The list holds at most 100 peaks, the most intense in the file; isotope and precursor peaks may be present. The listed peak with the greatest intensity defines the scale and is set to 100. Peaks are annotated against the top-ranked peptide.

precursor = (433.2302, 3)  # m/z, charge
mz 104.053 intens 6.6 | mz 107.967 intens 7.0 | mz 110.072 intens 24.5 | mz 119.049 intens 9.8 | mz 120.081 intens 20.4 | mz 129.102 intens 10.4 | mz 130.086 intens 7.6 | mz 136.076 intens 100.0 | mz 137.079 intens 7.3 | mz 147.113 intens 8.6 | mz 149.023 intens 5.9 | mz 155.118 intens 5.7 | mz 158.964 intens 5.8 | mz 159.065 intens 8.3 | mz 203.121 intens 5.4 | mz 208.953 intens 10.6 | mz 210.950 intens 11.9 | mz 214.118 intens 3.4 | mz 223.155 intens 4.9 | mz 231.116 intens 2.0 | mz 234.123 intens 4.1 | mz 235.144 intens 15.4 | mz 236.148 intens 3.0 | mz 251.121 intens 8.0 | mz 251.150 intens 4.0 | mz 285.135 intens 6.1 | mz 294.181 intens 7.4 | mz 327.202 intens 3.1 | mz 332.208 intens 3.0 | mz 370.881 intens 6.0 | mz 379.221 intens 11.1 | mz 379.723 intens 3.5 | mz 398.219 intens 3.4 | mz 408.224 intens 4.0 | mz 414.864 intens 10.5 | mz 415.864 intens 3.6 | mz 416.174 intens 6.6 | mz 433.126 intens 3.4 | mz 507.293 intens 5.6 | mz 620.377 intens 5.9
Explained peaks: 104.053: immonium M; 110.072: immonium H; 120.081: immonium F; 129.102: y1-H2O; 130.086: y1-NH3; 136.076: immonium Y; 137.079: immonium Y M+1; 147.113: y1; 203.121: internal VM-CO; 214.118: internal VN; 223.155: internal HL-CO; 231.116: internal VM; 235.144: a2; 236.148: a2 M+1; 251.150: internal HL; 285.135: internal FH; 294.181: y2; 327.202: internal LVN; 379.221: y6^2+; 379.723: y6^2+ M+1; 398.219: internal FHL; 408.224: y3; 416.174: internal MFH; 507.293: y4; 620.377: y5
Putative peptide: YVMFHLVNFK - 0.99
Chemical formula: C64H92N14O13S
Calculated monoisotopic mass: 1296.6689 Da
Mass error: -0.1 ppm
Intensity explained: 73%
Neutral mass: 1296.669 Da
Order taken from the database: Y1-F4

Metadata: Sample species: Rattus norvegicus. Conditions of this sample: method: nanoLC-MS/MS, data-dependent acquisition, label-free. Cleavage enzyme: trypsin.